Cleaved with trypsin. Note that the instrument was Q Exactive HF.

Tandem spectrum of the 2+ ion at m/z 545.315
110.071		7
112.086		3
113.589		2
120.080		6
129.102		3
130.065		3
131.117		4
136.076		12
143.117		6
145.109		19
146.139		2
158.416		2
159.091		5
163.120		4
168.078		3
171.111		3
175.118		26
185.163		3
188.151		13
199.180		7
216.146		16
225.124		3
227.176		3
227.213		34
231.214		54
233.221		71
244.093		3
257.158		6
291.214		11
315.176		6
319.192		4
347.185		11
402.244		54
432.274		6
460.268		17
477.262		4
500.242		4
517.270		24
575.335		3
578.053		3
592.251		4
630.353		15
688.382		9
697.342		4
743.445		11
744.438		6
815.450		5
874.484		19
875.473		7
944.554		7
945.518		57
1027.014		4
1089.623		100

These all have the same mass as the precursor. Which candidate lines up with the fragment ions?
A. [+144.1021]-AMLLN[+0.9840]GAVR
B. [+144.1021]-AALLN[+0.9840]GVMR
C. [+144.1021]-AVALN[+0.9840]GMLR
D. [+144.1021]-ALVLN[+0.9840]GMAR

A
Count of matched b and y ions: 10 for A, 3 for B, 3 for C and 3 for D.

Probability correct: 99%
Fragment annotation: {"prec": 1089.62, "y4": 402.24, "y1": 175.12, "y5": 517.27, "cleaved tag": 145.11, "y8": 874.48, "b3": 460.27, "b1": 216.15, "y6": 630.35, "a1": 188.15, "b2": 347.19, "y7": 743.45, "b5": 688.38, "a3": 432.27, "y2-NH3": 257.16, "a2": 319.19, "y5-NH3": 500.24, "internal N[+0.9840]GA": 244.09, "Imm-R-NH3": 112.09}